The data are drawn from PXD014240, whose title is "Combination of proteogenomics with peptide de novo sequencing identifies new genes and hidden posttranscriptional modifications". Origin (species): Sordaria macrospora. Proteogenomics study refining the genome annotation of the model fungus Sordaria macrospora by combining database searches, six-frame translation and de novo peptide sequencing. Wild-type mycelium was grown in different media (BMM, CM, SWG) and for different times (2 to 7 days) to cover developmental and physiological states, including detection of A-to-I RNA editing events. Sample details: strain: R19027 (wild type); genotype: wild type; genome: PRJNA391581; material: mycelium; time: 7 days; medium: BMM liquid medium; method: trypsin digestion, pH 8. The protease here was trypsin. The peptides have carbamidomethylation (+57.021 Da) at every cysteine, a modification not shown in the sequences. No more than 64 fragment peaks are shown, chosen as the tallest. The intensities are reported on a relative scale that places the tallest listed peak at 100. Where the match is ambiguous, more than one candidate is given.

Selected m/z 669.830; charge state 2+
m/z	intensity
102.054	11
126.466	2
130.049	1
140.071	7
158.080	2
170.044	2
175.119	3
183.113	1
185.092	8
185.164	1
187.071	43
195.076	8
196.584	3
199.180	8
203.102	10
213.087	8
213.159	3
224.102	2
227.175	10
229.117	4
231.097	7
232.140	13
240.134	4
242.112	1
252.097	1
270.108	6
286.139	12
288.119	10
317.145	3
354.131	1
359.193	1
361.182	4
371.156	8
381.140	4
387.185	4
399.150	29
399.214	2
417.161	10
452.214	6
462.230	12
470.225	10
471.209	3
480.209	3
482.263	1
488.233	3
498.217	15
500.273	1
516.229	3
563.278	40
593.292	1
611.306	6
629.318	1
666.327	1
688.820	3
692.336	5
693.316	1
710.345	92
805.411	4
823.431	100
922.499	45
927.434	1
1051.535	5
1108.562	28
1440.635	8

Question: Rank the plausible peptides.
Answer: ETGEVLFTTEGR
Conf.: secure

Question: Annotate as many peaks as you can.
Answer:
ion	m/z
y1	175.119
y2	232.140
y3	361.182
y4	462.230
y5	563.278
y6	710.345
y7	823.431
y8	922.499
y9	1051.535
y10	1108.562
b2	231.097
b3	288.119
b4	417.161
b5	516.229
b6	629.318
y6-H2O	692.336
y6-NH3	693.316
y7-H2O	805.411
b2-H2O	213.087
b3-H2O	270.108
b4-H2O	399.150
b5-H2O	498.217
b6-H2O	611.306
a1	102.054
a2	203.102
a5	488.233
int VL-CO	185.164
int GE	187.071
int VL	213.159
int EV	229.117
int GEV	286.139
int TGEV	387.185

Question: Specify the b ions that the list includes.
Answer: b2, b3, b4, b5 and b6.

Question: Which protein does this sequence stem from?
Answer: alpha-glucosidase (SMACR_05780, A0A8S8ZEP9), residues 372 to 383.

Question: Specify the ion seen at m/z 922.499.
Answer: At m/z 922.499 the ion is y8, which denotes the last 8 residues (VLFTTEGR), charge 1+.

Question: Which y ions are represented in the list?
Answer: y1, y2, y3, y4, y5, y6, y7, y8, y9 and y10.